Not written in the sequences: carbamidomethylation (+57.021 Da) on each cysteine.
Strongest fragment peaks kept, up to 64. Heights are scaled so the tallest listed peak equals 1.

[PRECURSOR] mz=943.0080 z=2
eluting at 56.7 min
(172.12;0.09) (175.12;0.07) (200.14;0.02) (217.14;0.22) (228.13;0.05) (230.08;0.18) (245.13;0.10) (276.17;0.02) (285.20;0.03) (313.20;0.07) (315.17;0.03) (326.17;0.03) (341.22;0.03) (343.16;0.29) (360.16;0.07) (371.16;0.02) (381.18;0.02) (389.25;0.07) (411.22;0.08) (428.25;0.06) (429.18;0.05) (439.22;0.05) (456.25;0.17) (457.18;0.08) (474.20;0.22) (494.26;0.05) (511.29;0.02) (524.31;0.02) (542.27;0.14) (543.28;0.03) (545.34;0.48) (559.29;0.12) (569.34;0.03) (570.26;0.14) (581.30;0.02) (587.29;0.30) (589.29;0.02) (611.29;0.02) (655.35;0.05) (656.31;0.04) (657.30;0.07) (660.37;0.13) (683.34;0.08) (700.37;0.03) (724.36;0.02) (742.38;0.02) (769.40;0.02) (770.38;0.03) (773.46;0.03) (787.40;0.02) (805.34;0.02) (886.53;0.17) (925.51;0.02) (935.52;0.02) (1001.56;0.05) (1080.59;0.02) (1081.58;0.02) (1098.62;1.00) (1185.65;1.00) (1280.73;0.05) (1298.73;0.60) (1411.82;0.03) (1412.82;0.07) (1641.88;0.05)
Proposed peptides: {"MIDNLLSPDLIDGVLTR": 0.99}
Theoretical neutral mass: 1884.0026 Da
Error: -0.6 ppm
Matched intensity: 83%
Taxon: Homo sapiens
Measured neutral mass: 1884.001 Da
Fragment annotation: y1 at 175.12; y2 at 276.17; y3 at 389.25; y5 at 545.34; y6 at 660.37; y7 at 773.46; y8 at 886.53; y9 at 1001.56; y10 at 1098.62; y11 at 1185.65; y12 at 1298.73; y13 at 1411.82; b2 at 245.13; b3 at 360.16; b4 at 474.20; b5 at 587.29; b6 at 700.37; b7 at 787.40; y12-18 at 1280.73; b4-17 at 457.18; b5-17 at 570.26; b6-17 at 683.34; b7-18 at 769.40; b7-17 at 770.38; a2 at 217.14; a5 at 559.29; int(NL-28) at 200.14; int(NL) at 228.13; int(DN) at 230.08; int(PDL) at 326.17; int(NLL) at 341.22; int(IDN) at 343.16; int(NLLS) at 428.25; int(IDNL) at 456.25

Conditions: Taxon: Homo sapiens. Fragmentation type: HCD.